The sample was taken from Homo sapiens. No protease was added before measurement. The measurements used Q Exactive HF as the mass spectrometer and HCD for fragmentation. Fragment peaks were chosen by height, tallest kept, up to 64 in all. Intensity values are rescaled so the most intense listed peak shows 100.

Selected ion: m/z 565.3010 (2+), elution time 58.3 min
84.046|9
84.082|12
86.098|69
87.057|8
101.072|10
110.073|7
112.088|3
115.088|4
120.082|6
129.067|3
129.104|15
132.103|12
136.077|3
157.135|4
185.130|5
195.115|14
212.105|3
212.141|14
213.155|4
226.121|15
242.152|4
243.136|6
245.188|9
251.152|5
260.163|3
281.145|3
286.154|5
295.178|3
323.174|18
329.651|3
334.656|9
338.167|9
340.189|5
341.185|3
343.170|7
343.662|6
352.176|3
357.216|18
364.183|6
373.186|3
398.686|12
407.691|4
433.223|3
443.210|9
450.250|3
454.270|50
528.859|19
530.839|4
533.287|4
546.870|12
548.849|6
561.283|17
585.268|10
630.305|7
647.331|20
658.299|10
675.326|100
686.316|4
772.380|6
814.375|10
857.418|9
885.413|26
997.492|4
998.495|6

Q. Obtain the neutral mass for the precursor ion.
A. 1128.587 Da, i.e. (m/z − 1.00728) × 2.

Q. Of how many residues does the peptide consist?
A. Peptide length = 10 residues.

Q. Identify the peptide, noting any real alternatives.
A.
1. RESPDTQALL (0.99)

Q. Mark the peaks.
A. immonium E-H2O = 84.046 | immonium L/I = 86.098 | immonium Q = 101.072 | immonium R-NH3 = 112.088 | y(1) = 132.103 | y(2) = 245.188 | b(2) = 286.154 | b(6)-H2O++ = 334.656 | b(6)++ = 343.662 | b(3) = 373.186 | b(7)-H2O++ = 398.686 | b(7)++ = 407.691 | b(8)++ = 443.210 | b(5) = 585.268 | b(6) = 686.316 | b(7) = 814.375 | a(8) = 857.418 | b(8) = 885.413 | b(9) = 998.495

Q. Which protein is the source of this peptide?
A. Transmembrane protein 44 (TMEM44, Q2T9K0), residues 331 to 340.

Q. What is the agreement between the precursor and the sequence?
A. m/z (calc) = 565.2960; error = +8.8 ppm.

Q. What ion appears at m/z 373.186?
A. The ion b(3) gives the peak at m/z 373.186; it corresponds to the first 3 residues (RES), charge 1+.

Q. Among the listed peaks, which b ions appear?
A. b2, b3, b5, b6, b7, b8 and b9.